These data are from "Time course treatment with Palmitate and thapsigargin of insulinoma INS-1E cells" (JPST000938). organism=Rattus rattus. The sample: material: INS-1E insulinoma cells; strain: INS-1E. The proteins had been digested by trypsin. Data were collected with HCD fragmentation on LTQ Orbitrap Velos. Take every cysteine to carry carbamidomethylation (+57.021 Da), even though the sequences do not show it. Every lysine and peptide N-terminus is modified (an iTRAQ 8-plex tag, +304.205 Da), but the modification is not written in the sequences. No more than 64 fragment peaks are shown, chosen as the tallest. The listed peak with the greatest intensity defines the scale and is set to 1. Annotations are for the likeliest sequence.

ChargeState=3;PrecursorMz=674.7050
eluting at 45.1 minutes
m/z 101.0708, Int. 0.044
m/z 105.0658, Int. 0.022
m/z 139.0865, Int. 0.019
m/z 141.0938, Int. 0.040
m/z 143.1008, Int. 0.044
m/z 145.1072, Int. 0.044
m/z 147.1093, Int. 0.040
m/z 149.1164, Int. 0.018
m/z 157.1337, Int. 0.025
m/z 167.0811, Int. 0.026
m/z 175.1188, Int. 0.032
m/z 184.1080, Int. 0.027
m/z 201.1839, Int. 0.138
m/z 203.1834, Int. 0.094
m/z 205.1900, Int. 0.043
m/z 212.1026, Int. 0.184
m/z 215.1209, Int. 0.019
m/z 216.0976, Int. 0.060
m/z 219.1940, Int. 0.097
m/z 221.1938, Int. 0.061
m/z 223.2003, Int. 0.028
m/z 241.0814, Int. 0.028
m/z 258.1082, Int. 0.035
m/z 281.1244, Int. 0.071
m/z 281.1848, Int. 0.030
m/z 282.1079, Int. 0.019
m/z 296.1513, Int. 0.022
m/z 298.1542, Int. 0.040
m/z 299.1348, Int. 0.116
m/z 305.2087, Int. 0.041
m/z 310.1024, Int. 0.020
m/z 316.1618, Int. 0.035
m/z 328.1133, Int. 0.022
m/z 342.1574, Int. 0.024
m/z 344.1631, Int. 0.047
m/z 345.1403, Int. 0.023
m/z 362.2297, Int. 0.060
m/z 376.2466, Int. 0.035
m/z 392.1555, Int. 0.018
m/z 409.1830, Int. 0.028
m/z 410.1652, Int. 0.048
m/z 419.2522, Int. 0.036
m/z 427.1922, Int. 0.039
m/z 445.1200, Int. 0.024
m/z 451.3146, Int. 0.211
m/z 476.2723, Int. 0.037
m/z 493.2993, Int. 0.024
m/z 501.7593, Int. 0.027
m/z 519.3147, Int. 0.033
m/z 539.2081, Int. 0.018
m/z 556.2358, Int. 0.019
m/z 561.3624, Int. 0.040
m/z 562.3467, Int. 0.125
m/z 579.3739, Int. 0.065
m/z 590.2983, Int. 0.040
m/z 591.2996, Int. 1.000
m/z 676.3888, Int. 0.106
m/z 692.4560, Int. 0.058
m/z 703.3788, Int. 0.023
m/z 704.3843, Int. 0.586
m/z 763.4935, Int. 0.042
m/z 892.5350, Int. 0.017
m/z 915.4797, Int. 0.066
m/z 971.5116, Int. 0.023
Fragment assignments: y1 451.3146, y2 579.3739, y3 692.4560, y4 763.4935, y5 892.5350, b1 362.2297, b2 419.2522, b3 476.2723, b4 591.2996, b5 704.3843, b7 915.4797, y2-H2O 561.3624, y2-NH3 562.3467, a5 676.3888, int PN-CO 184.1080, int PN 212.1026, int SQ 216.0976, int QE 258.1082, int PNS-H2O 281.1244, int PNS 299.1348, int SQE 345.1403, int PNSQ 427.1922, int PNSQE 556.2358, immonium Q 101.0708, whole tag 305.2087
Possible peptides: {"GGGDLPNSQEALQK": "99%"}
Formula: C72[13C]14H144N24[15N]2O29; Theoretical neutral mass: 2021.1003 Da; Error: -3.5 ppm; Explained intensity: 69%; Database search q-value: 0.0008; Precursor neutral mass: 2021.093 Da